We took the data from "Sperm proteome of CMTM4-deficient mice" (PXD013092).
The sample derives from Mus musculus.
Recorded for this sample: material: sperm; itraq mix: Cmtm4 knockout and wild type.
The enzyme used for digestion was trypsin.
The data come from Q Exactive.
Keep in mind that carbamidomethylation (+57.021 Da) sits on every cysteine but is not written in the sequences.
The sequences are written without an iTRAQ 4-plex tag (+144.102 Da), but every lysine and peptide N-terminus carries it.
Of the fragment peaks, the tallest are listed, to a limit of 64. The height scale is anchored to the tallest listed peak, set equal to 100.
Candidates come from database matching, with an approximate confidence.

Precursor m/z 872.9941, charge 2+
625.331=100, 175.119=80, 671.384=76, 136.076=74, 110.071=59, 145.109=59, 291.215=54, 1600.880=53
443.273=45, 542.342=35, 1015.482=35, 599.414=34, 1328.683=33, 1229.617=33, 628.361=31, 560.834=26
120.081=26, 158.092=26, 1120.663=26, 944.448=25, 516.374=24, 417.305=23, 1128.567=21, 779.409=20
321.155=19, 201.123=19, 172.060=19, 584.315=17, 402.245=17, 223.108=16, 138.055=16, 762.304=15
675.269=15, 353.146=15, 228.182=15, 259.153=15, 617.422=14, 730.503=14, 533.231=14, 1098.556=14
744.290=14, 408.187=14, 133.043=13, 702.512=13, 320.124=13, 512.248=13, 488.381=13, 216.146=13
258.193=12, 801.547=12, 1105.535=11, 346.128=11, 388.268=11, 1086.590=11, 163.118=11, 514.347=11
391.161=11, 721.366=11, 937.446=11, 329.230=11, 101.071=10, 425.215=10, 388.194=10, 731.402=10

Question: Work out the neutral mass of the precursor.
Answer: It is 1743.974 Da, since (m/z − 1.00728) × 2 gives that value.

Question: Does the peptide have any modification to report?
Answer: No.

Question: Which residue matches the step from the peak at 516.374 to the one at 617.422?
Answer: The gap is 101.048, which matches threonine (T), residue mass 101.048.

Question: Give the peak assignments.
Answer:
y1 +R	175.119
y3 +SY	425.215
y4 +S	512.248
y5 +L	625.331
y8 +GFD	944.448
y9 +A	1015.482
y10 +I	1128.567
y11 +T	1229.617
y12 +V	1328.683
b1 +K	417.305
b2 +V	516.374
b3 +T	617.422
b4 +I	730.503
b5 +A	801.547
b8 +GFD	1120.663
b8^2	560.834
y1-NH3	158.092
y2-NH3	321.155
y3-NH3	408.187
b3-H2O	599.414
a2	488.381
a4	702.512
int(VT)	201.123
int(GFD)	320.124
int(AGFD)	391.161
immonium F	120.081
immonium Y	136.076
intact tag	145.109

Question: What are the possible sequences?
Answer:
#1 KVTIAGFDLSSYR (prob. 0.99)

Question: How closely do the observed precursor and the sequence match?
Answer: Calculated m/z 872.9954 implies an error of -1.5 ppm.

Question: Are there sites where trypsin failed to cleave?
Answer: Yes, 1: after K1.

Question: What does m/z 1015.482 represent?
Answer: The peak at m/z 1015.482 is assigned to y9, which represents the last 9 residues (AGFDLSSYR), charge 1+.